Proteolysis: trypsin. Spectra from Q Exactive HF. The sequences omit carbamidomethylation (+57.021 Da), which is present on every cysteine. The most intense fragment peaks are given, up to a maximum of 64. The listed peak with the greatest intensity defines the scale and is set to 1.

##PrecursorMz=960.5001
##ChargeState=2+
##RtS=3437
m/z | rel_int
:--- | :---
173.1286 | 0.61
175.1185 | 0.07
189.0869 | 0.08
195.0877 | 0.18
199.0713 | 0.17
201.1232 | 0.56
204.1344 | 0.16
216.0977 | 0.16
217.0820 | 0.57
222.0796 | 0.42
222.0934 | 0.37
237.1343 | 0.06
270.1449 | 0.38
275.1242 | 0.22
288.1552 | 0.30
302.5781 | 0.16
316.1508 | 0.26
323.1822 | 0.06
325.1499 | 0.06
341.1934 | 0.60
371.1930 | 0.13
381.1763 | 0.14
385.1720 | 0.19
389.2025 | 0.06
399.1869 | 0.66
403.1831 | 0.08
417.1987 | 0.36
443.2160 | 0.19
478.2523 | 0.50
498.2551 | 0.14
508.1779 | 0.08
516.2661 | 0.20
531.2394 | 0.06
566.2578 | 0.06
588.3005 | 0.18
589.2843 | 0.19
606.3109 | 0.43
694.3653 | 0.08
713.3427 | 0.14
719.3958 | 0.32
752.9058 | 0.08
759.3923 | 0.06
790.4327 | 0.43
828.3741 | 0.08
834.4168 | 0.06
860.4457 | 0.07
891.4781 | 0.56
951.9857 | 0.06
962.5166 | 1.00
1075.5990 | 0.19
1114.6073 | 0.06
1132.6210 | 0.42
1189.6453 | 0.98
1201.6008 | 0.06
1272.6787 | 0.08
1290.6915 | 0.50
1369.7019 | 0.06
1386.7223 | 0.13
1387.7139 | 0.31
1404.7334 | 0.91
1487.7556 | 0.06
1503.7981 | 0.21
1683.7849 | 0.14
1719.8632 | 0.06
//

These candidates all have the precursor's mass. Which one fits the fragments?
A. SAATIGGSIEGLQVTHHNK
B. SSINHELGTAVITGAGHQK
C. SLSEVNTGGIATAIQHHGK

C
The counts of b and y ions that match are 0 for A, 1 for B and 21 for C.

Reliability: 99%
Ion assignments: 173.1286 a2, 189.0869 SE-CO internal, 195.0877 HG internal, 199.0713 SE-H2O internal, 201.1232 b2, 204.1344 y2, 216.0977 NT internal, 217.0820 SE internal, 270.1449 b3-H2O, 275.1242 HH internal, 288.1552 b3, 316.1508 SEV internal, 323.1822 y3-H2O, 341.1934 y3, 389.2025 a4, 399.1869 b4-H2O, 403.1831 QHH internal, 417.1987 b4, 478.2523 y4, 498.2551 b5-H2O, 516.2661 b5, 589.2843 y5-NH3, 606.3109 y5, 713.3427 b7-H2O, 719.3958 y6, 790.4327 y7, 828.3741 b9-NH3, 860.4457 y17^2, 891.4781 y8, 951.9857 prec-NH3^2, 962.5166 y9, 1075.5990 y10, 1114.6073 y11-H2O, 1132.6210 y11, 1189.6453 y12, 1201.6008 b13, 1272.6787 y13-H2O, 1290.6915 y13, 1386.7223 y14-H2O, 1387.7139 y14-NH3, 1404.7334 y14, 1503.7981 y15, 1719.8632 y17